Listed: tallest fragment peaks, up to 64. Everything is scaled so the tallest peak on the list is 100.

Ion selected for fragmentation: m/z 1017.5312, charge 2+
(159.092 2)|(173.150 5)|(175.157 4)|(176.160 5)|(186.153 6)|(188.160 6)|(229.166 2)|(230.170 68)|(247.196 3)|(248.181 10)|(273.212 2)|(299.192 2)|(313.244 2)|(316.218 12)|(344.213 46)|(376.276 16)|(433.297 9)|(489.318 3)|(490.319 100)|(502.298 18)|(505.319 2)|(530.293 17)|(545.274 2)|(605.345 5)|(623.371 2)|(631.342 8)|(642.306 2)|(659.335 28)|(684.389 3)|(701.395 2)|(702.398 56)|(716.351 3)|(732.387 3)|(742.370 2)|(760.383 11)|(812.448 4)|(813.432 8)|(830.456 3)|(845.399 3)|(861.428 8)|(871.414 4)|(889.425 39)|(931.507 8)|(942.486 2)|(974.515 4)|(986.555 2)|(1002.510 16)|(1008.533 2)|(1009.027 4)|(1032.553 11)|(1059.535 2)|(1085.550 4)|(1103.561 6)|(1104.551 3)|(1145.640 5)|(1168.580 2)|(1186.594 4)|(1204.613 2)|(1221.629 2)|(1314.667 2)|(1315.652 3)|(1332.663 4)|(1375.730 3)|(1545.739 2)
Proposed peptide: (+229.16)-NWETEITTQPDGGK(+229.16) (prob. 0.99)
Monoisotopic mass: 2033.0471 Da
Bonds covered: 13 of 13
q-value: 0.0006
Source protein: Tetranectin (Clec3b, P43025)
Position in protein: 156-169
Order not shown by the fragments: none
Assigned peaks:
* 376.276 = y1
* 433.297 = y2
* 490.319 = y3
* 605.345 = y4
* 702.398 = y5
* 830.456 = y6
* 931.507 = y7
* 1032.553 = y8
* 1145.640 = y9
* 1375.730 = y11
* 344.213 = b1
* 530.293 = b2
* 659.335 = b3
* 760.383 = b4
* 889.425 = b5
* 1002.510 = b6
* 1103.561 = b7
* 1204.613 = b8
* 1332.663 = b9
* 684.389 = y5-H2O
* 812.448 = y6-H2O
* 813.432 = y6-NH3
* 642.306 = b3-NH3
* 742.370 = b4-H2O
* 871.414 = b5-H2O
* 1085.550 = b7-H2O
* 1186.594 = b8-H2O
* 316.218 = a1
* 502.298 = a2
* 631.342 = a3
* 732.387 = a4
* 861.428 = a5
* 974.515 = a6
* 1008.533 = parent-H2O²⁺
* 1009.027 = parent-NH3²⁺
* 159.092 = immonium W
* 230.170 = whole tag

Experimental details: Organism(s): Mus musculus. Proteolysis was carried out with trypsin. Which instrument and fragmentation? Q Exactive and HCD.